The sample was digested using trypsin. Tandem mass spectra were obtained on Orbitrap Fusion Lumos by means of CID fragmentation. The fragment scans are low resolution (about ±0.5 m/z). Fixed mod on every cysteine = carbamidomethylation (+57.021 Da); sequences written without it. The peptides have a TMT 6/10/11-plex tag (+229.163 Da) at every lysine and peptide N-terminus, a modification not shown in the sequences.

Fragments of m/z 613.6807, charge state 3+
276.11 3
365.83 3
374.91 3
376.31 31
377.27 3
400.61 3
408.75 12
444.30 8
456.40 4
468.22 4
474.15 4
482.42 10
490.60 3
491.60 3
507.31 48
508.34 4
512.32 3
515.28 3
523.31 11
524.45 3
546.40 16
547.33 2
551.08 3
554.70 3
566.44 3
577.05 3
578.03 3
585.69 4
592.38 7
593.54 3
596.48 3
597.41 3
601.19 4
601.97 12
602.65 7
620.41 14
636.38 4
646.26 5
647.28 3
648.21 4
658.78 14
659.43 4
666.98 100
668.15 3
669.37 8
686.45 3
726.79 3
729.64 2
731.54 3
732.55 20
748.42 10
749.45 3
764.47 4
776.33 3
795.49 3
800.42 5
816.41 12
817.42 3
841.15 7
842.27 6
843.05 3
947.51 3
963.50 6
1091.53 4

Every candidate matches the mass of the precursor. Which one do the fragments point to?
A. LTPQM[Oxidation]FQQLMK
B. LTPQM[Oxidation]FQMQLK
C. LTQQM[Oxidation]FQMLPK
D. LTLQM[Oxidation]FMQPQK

LTPQM[Oxidation]FQQLMK (A). Count of matched b and y ions: 12 for A, 10 for B, 3 for C and 6 for D.

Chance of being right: 0.99
Labelled peaks: 376.31 = y1, 507.31 = y2, 620.41 = y3, 748.42 = y4, 512.32 = y6^2+, 444.30 = b2, 669.37 = b4, 816.41 = b5, 408.75 = b5^2+, 963.50 = b6, 482.42 = b6^2+, 1091.53 = b7, 546.40 = b7^2+, 666.98 = b9^2+, 732.55 = b10^2+, 523.31 = b3-H2O, 377.27 = y1 13C, 508.34 = y2 13C, 524.45 = b3-H2O 13C, 749.45 = y4 13C, 817.42 = b5 13C